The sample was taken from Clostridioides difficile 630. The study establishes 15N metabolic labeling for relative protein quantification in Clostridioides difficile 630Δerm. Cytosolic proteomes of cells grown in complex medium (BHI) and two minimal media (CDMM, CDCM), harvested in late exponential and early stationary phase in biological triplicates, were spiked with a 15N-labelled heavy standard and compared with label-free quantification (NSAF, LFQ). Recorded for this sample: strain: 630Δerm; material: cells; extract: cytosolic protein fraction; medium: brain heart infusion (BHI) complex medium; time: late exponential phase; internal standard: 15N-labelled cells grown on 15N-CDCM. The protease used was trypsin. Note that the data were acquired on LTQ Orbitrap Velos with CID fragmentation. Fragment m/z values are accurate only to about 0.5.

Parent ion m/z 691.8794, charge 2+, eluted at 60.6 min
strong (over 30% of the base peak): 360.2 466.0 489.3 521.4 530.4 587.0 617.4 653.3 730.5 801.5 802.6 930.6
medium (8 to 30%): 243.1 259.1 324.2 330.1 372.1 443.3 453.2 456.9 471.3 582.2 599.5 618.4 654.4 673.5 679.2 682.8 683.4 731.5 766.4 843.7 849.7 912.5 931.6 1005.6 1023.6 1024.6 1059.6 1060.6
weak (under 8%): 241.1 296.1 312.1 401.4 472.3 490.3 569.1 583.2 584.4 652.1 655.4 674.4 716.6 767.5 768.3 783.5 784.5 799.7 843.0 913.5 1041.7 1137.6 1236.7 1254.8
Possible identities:
1. [-17.0265]-QVIEEALKEGGVK, 99%
Modified residues: cyclisation to pyroglutamate on the N-terminus
Formula: C61H103N15O21
Precursor mass error: -0.8 ppm
Intensity explained: 81%
Backbone bonds with an ion: 10 of 12
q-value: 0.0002
From protein: Probable butyrate kinase (buk, Q18CK3)
Neutral mass: 1381.744 Da
Order not shown by the fragments: Q1-V2
Peak labels: 360.2 [y4], 489.3 [y5], 617.4 [y6], 730.5 [y7], 801.5 [y8], 401.4 [y8^2], 930.6 [y9], 466.0 [y9^2], 1059.6 [y10], 530.4 [y10^2], 587.0 [y11^2], 324.2 [b3], 453.2 [b4], 582.2 [b5], 653.3 [b6], 766.4 [b7], 1023.6 [b9], 1137.6 [b11], 1236.7 [b12], 471.3 [y5-H2O], 783.5 [y8-H2O], 912.5 [y9-H2O], 456.9 [y9-H2O^2], 1041.7 [y10-H2O], 521.4 [y10-H2O^2], 1254.8 [y12-NH3], 1005.6 [b9-H2O], 296.1 [a3], 682.8 [precursor-H2O^2], 490.3 [y5 isotope], 583.2 [b5 isotope], 618.4 [y6 isotope], 654.4 [b6 isotope], 731.5 [y7 isotope], 802.6 [y8 isotope], 931.6 [y9 isotope], 1024.6 [b9 isotope], 1060.6 [y10 isotope]